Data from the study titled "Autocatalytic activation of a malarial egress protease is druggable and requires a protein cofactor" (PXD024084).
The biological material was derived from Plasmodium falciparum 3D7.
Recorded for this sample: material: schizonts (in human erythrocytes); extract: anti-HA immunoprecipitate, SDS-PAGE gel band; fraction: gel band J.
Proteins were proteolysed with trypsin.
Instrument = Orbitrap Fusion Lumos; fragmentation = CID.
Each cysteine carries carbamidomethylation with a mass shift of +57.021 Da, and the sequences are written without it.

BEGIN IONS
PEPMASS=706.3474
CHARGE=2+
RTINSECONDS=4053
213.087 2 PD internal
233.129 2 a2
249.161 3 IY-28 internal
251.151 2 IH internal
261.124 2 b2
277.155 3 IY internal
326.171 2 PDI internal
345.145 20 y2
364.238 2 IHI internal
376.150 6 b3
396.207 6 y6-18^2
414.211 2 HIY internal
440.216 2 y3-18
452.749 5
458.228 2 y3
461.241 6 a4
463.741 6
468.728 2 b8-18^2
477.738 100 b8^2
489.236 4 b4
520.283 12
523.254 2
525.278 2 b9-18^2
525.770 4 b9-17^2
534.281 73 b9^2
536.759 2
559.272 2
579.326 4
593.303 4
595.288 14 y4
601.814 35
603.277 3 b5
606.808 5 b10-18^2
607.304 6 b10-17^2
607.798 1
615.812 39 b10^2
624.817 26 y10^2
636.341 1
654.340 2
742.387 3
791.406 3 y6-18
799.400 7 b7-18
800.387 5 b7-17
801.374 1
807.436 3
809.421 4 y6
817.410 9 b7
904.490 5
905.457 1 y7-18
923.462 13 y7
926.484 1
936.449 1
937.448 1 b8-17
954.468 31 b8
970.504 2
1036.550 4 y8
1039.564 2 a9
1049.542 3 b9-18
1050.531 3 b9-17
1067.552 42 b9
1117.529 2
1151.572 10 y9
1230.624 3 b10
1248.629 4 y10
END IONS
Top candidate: YPDINTIHIYY (confident)
Mods: none
Molecular formula: C68H94N14O19
Calculated mass: 1410.6820 Da
Share of listed intensity explained: 84%
Bonds covered: 9 of 10
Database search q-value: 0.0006
Source protein: Merozoite surface protein MSA180 (PF3D7_1014100, Q8IJQ4)
Organism: Plasmodium falciparum
Neutral mass: 1410.680 Da
Order not fixed by the main ion series: T6-I7